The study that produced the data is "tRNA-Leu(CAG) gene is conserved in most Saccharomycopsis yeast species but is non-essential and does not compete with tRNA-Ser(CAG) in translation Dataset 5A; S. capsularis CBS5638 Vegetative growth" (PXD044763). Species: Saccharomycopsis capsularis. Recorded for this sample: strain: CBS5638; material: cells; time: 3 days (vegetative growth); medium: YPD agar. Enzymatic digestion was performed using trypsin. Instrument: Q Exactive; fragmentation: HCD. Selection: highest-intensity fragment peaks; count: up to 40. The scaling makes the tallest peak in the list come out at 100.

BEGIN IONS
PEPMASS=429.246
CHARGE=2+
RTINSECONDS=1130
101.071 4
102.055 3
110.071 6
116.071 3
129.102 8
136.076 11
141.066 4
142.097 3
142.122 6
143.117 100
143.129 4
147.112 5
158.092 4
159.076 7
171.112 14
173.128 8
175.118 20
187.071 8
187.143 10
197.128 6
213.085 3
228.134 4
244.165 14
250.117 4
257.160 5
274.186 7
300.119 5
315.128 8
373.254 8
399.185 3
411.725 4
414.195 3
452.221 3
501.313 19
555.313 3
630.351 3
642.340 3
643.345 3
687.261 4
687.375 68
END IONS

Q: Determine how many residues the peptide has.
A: 8 amino acid residues.

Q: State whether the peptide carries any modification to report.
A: Negative.

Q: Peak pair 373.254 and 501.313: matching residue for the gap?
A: That is a gap of 128.059, so it matches glutamine (Q) (residue mass 128.059).

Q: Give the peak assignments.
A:
| m/z | ion |
|---|---|
| 175.118 | y1 +R |
| 274.186 | y2 +V |
| 373.254 | y3 +V |
| 501.313 | y4 +Q |
| 630.351 | y5 +E |
| 687.375 | y6 +G |
| 171.112 | b2 +GI |
| 228.134 | b3 +G |
| 158.092 | y1-NH3 |
| 257.160 | y2-NH3 |
| 143.117 | a2 |
| 159.076 | int. GE-CO |
| 187.071 | int. GE |
| 315.128 | int. GEQ |
| 414.195 | int. GEQV |
| 101.071 | imm. Q |
| 102.055 | imm. E |

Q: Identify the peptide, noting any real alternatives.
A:
1. GIGEQVVR 99%